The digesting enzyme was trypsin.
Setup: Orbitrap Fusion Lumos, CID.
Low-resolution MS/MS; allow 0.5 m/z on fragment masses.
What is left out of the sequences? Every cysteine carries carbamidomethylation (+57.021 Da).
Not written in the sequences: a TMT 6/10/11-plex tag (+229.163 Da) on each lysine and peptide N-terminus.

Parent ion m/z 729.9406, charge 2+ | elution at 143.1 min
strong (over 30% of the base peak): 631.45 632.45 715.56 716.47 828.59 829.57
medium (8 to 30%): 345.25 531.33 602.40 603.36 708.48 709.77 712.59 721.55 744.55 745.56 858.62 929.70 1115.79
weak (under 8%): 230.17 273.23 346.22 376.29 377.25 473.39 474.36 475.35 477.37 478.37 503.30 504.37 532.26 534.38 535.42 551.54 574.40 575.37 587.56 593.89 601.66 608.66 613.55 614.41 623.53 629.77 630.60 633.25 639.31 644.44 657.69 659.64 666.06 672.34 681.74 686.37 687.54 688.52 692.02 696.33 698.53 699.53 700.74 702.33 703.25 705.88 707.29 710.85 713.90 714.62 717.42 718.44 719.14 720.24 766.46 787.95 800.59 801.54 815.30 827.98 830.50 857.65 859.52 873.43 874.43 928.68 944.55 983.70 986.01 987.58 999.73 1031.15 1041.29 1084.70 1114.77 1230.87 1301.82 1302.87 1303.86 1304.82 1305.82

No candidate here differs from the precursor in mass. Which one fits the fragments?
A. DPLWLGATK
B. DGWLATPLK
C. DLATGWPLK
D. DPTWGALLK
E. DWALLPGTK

Answer E: DWALLPGTK. b and y ions with a match: 5 for A, 5 for B, 7 for C, 5 for D and 13 for E.

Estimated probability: 0.99
Fragment annotation: 345.25 b1, 376.29 y1, 477.37 y2, 478.37 y2 iso1, 503.30 a2, 531.33 b2, 534.38 y3, 535.42 y3 iso1, 574.40 a3, 602.40 b3, 613.55 y4-H2O, 631.45 y4, 715.56 b4, 744.55 y5, 800.59 a5, 828.59 b5, 857.65 y6, 928.68 y7, 1114.77 y8